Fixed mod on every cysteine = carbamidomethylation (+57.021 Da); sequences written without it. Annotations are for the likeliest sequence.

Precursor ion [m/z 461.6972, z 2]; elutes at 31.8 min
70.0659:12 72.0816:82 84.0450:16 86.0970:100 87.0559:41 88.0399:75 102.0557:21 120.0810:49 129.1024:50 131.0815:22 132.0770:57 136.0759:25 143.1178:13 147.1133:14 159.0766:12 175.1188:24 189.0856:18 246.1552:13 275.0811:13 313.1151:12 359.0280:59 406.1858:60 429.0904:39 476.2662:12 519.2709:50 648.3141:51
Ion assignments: [(175.1188, "y_1 +R"), (246.1552, "y_2 +A"), (406.1858, "y_3 +C"), (519.2709, "y_4 +L"), (648.3141, "y_5 +E"), (275.0811, "b_2 +NC"), (87.0559, "a_1"), (84.0450, "E-H2O immonium"), (86.0970, "L/I immonium"), (102.0557, "E immonium")]
Ranking:
1. NCELCAR (almost certain, 99%)
PTMs: only the fixed ones
Matched intensity: 41%
Bond coverage: 5 of 6
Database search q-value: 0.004

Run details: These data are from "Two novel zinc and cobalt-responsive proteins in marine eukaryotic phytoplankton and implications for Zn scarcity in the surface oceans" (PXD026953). Sample conditions: organism: Thalassiosira pseudonana; strain: CCMP1335; material: whole cells; treatment: zinc added (no cobalt); time: log phase; medium: EDTA-buffered trace metal seawater medium. Proteolysis was carried out with trypsin. MS instrument: Q Exactive.